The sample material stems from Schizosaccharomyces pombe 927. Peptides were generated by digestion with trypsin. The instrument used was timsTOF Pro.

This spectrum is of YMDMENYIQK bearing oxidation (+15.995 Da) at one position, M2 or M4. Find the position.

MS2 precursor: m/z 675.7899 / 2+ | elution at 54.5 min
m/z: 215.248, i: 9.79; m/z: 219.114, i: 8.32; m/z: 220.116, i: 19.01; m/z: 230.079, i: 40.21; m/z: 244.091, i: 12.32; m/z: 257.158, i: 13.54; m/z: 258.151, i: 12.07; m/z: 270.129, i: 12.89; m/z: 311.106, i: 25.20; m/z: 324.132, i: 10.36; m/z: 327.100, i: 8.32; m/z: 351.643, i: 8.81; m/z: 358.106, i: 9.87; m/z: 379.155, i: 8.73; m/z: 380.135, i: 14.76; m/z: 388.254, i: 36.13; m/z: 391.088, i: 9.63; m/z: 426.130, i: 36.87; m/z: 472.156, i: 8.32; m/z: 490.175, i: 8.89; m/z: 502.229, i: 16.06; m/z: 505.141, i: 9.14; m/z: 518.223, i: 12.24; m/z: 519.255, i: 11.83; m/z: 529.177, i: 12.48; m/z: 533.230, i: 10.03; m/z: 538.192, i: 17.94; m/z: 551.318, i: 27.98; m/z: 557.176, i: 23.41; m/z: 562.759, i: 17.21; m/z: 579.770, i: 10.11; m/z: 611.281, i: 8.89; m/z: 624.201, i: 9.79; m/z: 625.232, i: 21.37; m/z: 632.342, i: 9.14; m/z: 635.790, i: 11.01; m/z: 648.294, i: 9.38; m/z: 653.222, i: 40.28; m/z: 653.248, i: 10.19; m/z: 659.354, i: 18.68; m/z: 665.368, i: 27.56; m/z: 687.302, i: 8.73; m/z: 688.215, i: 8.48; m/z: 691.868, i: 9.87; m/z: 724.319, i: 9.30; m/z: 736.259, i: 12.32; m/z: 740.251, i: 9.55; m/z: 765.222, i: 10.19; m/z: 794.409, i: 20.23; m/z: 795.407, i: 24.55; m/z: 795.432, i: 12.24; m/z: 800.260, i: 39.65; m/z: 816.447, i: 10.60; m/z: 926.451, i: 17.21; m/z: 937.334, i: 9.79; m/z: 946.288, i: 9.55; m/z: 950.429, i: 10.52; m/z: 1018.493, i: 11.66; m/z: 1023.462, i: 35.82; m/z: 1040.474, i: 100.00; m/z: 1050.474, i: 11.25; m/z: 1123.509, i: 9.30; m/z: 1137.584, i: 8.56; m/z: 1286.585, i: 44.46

Site assignment: M2 (YM(ox)DMENYIQK). Localization to M2 is in line with b2 at 311.106, b3 at 426.130 and y8 at 1040.474; localization to M4 is not.

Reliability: 99%
Assigned peaks: {"311.106": "b2", "388.254": "y3", "426.130": "b3", "519.255": "internal NYIQ", "529.177": "a4", "551.318": "y4", "557.176": "b4", "665.368": "y5", "736.259": "b6-64", "794.409": "y6", "800.260": "b6", "946.288": "b7-17", "1023.462": "y8-17", "1040.474": "y8", "1123.509": "y9-64"}